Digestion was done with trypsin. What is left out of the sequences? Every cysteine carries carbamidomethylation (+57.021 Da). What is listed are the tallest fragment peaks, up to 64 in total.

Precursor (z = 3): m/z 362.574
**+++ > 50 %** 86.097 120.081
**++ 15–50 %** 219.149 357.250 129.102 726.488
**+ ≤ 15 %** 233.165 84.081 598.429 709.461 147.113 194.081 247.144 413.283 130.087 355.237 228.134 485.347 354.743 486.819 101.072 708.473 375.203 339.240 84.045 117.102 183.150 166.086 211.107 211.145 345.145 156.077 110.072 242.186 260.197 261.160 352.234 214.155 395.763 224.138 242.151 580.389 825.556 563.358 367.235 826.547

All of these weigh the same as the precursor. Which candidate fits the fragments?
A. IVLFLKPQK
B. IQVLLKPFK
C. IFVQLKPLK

C, that is, IFVQLKPLK. Tally of matched b and y ions: 2 for A, 3 for B and 10 for C.

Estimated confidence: very strong, 99%
Peak assignments:
immonium L/I: 86.097
immonium F: 120.081
internal FV-CO: 219.149
y3: 357.250
y1-H2O: 129.102
y6: 726.488
a2: 233.165
immonium K-NH3: 84.081
y5: 598.429
y6-NH3: 709.461
y1: 147.113
internal FV: 247.144
y7²⁺: 413.283
y1-NH3: 130.087
y6-NH3²⁺: 355.237
internal VQ: 228.134
y4: 485.347
y8²⁺: 486.819
immonium Q: 101.072
internal FVQ: 375.203
y3-H2O: 339.240
immonium Q-NH3: 84.045
internal PL-CO: 183.150
internal PL: 211.145
y2-H2O: 242.186
y2: 260.197
b2: 261.160
internal QL-CO: 214.155
internal QL: 242.151
y7: 825.556